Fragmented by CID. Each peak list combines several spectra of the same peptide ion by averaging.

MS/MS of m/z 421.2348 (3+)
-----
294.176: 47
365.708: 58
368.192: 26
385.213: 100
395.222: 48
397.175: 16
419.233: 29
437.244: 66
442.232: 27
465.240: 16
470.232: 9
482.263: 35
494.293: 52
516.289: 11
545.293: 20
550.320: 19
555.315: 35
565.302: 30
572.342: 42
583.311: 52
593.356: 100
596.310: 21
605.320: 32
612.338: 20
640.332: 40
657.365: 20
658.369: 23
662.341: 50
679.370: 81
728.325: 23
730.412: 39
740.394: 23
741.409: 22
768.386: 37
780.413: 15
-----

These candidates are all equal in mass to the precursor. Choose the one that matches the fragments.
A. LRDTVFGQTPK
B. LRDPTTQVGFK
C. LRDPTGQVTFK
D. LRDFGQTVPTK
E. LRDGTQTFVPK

Answer C: LRDPTGQVTFK.

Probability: 99%
Assigned peaks: 294.176 [y2+], 368.192 [b3-NH3+], 385.213 [b3+], 395.222 [y3+], 465.240 [b4-NH3+], 470.232 [RDPT internal], 482.263 [b4+], 494.293 [y4+], 555.315 [a5+], 565.302 [b5-H2O+], 583.311 [b5+], 605.320 [y5-NH3+], 612.338 [a6+], 640.332 [b6+], 662.341 [y6-NH3+], 679.370 [y6+], 740.394 [a7+], 768.386 [b7+], 780.413 [y7+]